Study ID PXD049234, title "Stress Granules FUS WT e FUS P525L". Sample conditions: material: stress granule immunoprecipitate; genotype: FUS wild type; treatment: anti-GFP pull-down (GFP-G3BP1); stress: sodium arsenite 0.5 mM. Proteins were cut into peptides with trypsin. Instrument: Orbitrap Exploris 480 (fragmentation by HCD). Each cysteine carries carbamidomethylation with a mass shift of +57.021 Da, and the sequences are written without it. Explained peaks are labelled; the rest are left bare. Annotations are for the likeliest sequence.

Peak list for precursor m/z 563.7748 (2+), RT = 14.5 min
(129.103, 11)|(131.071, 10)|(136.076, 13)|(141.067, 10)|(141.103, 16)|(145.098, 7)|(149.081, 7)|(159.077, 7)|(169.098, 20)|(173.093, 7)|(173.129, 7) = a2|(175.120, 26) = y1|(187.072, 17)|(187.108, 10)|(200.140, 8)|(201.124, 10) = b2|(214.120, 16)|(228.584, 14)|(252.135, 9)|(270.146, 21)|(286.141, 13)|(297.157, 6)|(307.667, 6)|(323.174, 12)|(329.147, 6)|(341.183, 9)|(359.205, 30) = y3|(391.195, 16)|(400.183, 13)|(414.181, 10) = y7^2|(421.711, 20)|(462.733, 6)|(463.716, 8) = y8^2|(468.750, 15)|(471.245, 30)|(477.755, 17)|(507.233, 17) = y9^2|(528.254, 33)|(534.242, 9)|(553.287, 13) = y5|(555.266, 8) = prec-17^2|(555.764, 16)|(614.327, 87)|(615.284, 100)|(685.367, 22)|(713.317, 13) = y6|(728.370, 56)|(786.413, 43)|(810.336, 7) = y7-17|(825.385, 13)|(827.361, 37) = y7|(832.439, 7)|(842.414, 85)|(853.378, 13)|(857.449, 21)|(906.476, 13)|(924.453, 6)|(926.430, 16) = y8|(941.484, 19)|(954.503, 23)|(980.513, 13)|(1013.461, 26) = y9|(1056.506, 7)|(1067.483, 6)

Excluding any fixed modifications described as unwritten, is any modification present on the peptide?
None to report.

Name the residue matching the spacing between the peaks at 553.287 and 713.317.
The difference is 160.030, which corresponds to cysteine (C) with carbamidomethylation, residue mass 160.031.

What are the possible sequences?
{"ISVNCGHPSR": "secure, 99%"}

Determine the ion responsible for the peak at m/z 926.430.
m/z 926.430 represents y8, namely the last 8 residues (VNCGHPSR), charge 1+.

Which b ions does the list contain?
b2.